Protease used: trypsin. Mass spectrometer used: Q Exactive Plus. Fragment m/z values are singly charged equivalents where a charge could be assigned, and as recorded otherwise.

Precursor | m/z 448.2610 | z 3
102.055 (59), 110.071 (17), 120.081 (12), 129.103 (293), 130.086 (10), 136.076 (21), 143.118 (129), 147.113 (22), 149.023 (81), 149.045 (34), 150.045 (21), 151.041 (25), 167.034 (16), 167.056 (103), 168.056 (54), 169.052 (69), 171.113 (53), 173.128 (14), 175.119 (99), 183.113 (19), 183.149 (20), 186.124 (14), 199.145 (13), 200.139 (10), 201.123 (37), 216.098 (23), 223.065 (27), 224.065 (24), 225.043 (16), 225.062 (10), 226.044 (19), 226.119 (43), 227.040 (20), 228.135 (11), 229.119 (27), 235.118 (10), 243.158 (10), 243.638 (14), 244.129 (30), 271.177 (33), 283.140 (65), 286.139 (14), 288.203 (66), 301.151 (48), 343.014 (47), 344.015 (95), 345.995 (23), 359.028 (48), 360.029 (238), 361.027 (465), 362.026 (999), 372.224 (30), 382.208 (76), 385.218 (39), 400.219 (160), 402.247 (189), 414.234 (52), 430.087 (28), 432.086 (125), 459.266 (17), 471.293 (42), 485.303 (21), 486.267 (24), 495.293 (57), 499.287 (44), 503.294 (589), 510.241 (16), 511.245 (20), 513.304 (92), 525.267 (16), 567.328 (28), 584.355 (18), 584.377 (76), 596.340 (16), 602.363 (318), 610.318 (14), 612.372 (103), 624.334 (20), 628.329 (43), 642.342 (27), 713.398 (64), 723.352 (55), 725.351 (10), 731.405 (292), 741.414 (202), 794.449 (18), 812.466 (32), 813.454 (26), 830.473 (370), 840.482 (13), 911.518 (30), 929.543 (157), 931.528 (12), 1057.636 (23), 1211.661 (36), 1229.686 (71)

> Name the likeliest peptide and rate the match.
LGDKVVEVTNLR
Probability: 99%
Other contenders: nothing close

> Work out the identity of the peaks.
102.055 -> immonium E, 143.118 -> a2, 171.113 -> b2, 173.128 -> int VT-CO, 175.119 -> y1, 183.113 -> int VT-H2O, 199.145 -> int VV, 200.139 -> int NL-CO, 201.123 -> int VT, 216.098 -> int TN, 228.135 -> int NL, 229.119 -> int VE, 243.638 -> y4-NH3++, 244.129 -> int DK, 271.177 -> y2-NH3, 286.139 -> b3, 288.203 -> y2, 301.151 -> int GDK, 385.218 -> y3-NH3, 400.219 -> int GDKV, 402.247 -> y3, 414.234 -> b4, 486.267 -> y4-NH3, 495.293 -> b5-H2O, 503.294 -> y4, 513.304 -> b5, 584.355 -> y5-H2O, 584.377 -> a6, 602.363 -> y5, 612.372 -> b6, 713.398 -> y6-H2O, 731.405 -> y6, 741.414 -> b7, 812.466 -> y7-H2O, 813.454 -> y7-NH3, 830.473 -> y7, 840.482 -> b8, 929.543 -> y8, 1057.636 -> y9, 1229.686 -> y11

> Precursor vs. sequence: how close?
The calculated m/z equals 448.2611; accordingly, the error equals -0.3 ppm.

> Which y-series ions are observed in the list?
y1, y2, y3, y4, y5, y6, y7, y8, y9 and y11.

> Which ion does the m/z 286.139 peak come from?
The peak at m/z 286.139 belongs to b3, i.e. the first 3 residues (LGD), charge 1+.

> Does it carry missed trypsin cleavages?
1 missed: after K4.